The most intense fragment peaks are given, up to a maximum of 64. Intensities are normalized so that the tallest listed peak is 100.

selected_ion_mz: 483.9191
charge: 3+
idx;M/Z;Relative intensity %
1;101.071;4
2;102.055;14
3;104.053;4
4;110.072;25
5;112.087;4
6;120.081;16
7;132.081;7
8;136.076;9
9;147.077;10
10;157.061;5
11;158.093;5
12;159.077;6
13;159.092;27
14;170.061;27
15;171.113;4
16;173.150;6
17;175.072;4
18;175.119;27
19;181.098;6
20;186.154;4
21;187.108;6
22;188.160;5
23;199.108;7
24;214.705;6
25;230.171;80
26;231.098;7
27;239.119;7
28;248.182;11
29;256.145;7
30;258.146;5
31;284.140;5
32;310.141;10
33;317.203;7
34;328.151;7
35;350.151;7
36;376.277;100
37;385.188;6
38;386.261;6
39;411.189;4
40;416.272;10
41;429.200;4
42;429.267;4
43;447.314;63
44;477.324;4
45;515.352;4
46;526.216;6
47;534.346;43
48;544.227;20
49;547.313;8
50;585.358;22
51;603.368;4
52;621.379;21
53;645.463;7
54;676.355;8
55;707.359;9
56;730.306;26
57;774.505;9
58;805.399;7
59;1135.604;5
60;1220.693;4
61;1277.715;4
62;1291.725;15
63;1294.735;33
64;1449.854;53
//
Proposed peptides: {"WPTETDVSSAK(tmt)": 0.99}
Modified residues: a TMT 6/10/11-plex tag on K11
Molecular formula: C61[13C]4H101N14[15N]O22
Calculated monoisotopic mass: 1448.7350 Da
Bond coverage: 7 of 10
Protein's organism: Homo sapiens
Residues whose order the peaks leave open: W1-P2, E4-D6
Fragment matches: 376.277 y1 | 447.314 y2 | 534.346 y3 | 621.379 y4 | 284.140 b2 | 385.188 b3 | 730.306 b6 | 603.368 y4-H2O | 256.145 a2 | 310.141 int. PTE-H2O | 328.151 int. PTE | 429.200 int. PTET | 544.227 int. PTETD | 102.055 Imm-E | 159.092 Imm-W | 230.171 intact tag

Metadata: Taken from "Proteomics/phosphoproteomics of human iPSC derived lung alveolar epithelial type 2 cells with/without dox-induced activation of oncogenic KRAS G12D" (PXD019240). Species sampled: Homo sapiens. The sample: strain: iPSC line with NKX2-1 GFP and SFTPC tdTomato reporters; material: iPSC-derived alveolar epithelial type 2 cells; genotype: doxycycline-inducible KRAS G12D in AAVS1; extract: whole proteome; tmt mix: doxycycline vs vehicle. The digestion used trypsin. Which instrument? Q Exactive HF-X. Note that fragments of known charge are reported as if singly charged.